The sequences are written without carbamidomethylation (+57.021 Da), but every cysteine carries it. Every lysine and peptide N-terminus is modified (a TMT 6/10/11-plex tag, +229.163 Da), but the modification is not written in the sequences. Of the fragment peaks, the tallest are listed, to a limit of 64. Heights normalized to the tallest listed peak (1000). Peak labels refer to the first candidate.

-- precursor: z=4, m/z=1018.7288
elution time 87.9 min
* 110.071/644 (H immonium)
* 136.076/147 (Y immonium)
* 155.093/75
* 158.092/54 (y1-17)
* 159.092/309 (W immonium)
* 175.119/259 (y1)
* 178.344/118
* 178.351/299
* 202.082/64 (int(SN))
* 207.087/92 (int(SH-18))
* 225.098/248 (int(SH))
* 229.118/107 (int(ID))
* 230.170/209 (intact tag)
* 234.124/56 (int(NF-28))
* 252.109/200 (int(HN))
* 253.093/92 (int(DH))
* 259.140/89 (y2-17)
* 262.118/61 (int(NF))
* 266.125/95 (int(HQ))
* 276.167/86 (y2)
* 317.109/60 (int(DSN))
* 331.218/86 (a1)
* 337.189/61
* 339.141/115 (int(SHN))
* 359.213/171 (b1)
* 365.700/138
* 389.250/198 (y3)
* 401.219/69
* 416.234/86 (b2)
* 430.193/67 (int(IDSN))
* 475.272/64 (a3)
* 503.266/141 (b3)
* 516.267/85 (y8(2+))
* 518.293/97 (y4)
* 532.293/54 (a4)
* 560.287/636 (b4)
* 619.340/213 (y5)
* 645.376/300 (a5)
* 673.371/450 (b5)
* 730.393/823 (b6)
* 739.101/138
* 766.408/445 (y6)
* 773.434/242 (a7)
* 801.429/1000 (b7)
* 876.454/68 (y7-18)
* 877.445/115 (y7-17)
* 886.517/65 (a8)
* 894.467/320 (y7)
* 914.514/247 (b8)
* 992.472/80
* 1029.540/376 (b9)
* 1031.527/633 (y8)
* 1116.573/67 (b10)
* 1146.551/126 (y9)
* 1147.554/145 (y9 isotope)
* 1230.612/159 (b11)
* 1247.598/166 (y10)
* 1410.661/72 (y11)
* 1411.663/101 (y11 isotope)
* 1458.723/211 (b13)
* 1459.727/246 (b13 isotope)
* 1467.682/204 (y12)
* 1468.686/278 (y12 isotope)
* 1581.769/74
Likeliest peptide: EGSGIGAIDSNLDWSHNFTNM(ox)LGYTDHQFTELTR
Match confidence: 0.99
Close rivals: none
Molecular formula: C174[13C]4H264N47[15N]O60S | Error: -1.1 ppm | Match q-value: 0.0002 | Species: Homo sapiens

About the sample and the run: The study's record names Homo sapiens and Mus musculus. The sample: material: patient-derived xenograft tumor; clinical group: ER-positive breast cancer; fraction: 05. The digestion used trypsin. MS2 spectra: HCD, acquired on LTQ Orbitrap.